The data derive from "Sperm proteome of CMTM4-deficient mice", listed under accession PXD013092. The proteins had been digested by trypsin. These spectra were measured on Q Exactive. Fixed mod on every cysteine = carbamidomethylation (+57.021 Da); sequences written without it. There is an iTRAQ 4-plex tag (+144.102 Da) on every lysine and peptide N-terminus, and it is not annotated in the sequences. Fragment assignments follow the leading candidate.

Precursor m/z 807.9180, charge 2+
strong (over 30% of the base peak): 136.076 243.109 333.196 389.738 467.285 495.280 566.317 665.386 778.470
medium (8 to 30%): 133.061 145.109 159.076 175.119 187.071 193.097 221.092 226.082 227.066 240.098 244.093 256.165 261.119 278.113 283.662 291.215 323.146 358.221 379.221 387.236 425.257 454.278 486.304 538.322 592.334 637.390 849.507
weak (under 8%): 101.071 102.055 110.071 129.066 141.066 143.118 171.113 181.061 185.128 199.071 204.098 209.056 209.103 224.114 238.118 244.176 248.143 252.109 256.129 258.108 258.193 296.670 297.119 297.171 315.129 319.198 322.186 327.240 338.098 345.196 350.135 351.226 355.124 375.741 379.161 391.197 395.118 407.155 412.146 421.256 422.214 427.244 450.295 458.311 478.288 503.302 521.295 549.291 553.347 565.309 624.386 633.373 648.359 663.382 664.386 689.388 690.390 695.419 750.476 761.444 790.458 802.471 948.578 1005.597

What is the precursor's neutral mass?
1613.821 Da, where the mass equals 2 times (m/z − 1.00728).

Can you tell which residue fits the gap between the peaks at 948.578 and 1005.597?
That is a gap of 57.019, so it matches glycine (G) (residue mass 57.021).

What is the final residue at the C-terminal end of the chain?
That is asparagine (N).

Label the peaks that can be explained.
101.071: imm Q, 102.055: imm E, 110.071: imm H, 133.061: y1, 136.076: imm Y, 143.118: internal AV-CO, 145.109: tag ion, 159.076: internal GE-CO, 171.113: internal AV, 185.128: internal LA, 187.071: internal GE, 193.097: internal GY-CO, 209.103: internal HA, 221.092: internal GY, 224.114: internal NH-CO, 240.098: internal EQ-H2O, 243.109: y2-H2O, 244.093: y2-NH3, 244.176: b1, 252.109: internal NH, 258.108: internal EQ, 261.119: y2, 278.113: internal GYG, 297.119: internal GEQ-H2O, 315.129: internal GEQ, 323.146: internal NHA, 350.135: internal YGE, 358.221: b2, 391.197: internal AVGY, 407.155: internal GYGE, 421.256: internal HAVL, 422.214: internal NHAV, 425.257: b7++, 467.285: a3, 495.280: b3, 503.302: b9++, 538.322: a4, 549.291: b4-NH3, 566.317: b4, 637.390: a5, 648.359: b5-NH3, 665.386: b5, 750.476: a6, 761.444: b6-NH3, 778.470: b6, 849.507: b7, 948.578: b8, 1005.597: b9

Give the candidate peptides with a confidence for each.
VNHAVLAVGYGEQN, probability 99%

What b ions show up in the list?
b1, b2, b3, b4, b5, b6, b7, b8 and b9.

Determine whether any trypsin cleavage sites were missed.
Zero missed sites.

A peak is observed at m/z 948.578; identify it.
m/z 948.578 is assigned as b8, that is, the first 8 residues (VNHAVLAV), charge 1+.

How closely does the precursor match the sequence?
With a calculated m/z of 807.9215, the error comes to -4.3 ppm.